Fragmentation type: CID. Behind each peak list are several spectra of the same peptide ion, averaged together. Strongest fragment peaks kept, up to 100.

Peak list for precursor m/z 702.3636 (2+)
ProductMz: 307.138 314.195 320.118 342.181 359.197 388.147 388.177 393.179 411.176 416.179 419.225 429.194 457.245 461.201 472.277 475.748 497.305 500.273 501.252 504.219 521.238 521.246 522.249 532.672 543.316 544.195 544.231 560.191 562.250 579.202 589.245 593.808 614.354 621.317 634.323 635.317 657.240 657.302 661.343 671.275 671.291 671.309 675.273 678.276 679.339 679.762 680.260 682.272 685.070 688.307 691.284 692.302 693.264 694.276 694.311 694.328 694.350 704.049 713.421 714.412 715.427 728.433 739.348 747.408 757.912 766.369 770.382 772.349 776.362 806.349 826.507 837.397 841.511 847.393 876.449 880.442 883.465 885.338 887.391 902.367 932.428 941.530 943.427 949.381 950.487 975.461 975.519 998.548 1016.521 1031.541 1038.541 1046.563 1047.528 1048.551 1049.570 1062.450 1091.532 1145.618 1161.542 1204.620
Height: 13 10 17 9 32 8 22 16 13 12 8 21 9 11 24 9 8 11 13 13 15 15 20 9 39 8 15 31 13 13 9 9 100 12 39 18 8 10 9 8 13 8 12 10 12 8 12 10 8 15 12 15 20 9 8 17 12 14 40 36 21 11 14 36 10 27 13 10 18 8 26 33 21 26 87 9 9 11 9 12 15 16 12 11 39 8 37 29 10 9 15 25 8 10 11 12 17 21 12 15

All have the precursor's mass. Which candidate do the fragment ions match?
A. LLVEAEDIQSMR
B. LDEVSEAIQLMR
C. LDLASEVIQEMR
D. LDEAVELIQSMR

D
The number of matched b and y ions is 5 for A, 2 for B, 1 for C and 11 for D.

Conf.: almost certain
Fragment matches: 393.179 -> y3; 521.246 -> y4; 634.323 -> y5; 747.408 -> y6; 876.449 -> y7; 975.519 -> y8; 1046.563 -> y9; 429.194 -> b4; 657.302 -> b6; 770.382 -> b7; 883.465 -> b8; 504.219 -> y4-NH3; 411.176 -> b4-H2O; 635.317 -> y5 M+1